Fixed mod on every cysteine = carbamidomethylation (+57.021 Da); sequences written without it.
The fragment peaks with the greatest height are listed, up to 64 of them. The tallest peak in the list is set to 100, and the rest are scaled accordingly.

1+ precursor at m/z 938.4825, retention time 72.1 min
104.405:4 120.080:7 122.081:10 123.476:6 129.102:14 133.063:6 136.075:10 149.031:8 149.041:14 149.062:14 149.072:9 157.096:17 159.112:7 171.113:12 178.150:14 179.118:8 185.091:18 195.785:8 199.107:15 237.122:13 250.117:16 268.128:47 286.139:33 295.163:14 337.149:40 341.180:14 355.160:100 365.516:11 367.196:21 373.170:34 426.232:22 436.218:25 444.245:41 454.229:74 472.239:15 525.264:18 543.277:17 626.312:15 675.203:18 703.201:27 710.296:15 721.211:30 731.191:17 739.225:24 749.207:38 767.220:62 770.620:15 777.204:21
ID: SPTSVATYL
Posterior probability: 0.99
Runners-up: none found
Modifications: none
Monoisotopic mass: 937.4757 Da
Precursor mass error: -0.5 ppm
Intensity explained: 39%
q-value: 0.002
From protein: CDK5 regulatory subunit-associated protein 2 (CDK5RAP2, Q96SN8)
Protein positions: 1074-1082
Organism: Homo sapiens
Neutral mass: 937.475 Da
Residues whose order the peaks leave open: S1-P2, Y8-L9
What each peak is:
immonium Y 136.075
a2 157.096
b2 185.091
b3 286.139
y2 295.163
b4-H2O 355.160
b4 373.170
a5 444.245
b5-H2O 454.229
b5 472.239
b6-H2O 525.264
b6 543.277
b7-H2O 626.312

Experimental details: Sample from Homo sapiens. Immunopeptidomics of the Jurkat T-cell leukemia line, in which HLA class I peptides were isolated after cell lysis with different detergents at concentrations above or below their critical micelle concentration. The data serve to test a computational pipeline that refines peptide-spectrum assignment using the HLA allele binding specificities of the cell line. Prep note: protease digestion skipped. The peptides were measured on Orbitrap Fusion Lumos.